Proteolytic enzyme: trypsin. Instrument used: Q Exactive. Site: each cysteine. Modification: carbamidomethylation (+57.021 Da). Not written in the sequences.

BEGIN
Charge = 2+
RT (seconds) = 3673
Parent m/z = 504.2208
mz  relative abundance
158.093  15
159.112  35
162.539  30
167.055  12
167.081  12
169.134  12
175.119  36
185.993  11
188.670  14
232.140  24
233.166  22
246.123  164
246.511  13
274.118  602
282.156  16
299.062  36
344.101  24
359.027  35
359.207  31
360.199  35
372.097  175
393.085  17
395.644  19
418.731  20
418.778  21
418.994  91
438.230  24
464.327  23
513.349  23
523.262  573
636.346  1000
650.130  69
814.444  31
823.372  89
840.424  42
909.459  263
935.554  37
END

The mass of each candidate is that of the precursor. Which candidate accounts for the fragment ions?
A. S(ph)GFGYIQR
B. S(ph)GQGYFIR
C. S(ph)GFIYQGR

S(ph)GFIYQGR, listed as C. Count of matched b and y ions: 4 for A, 2 for B and 6 for C.

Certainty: very high
Interpreted peaks: y1 175.119, y2 232.140, y3 360.199, y4 523.262, y5 636.346, b3 372.097, y1-NH3 158.093, b3-H3PO4 274.118, a3 344.101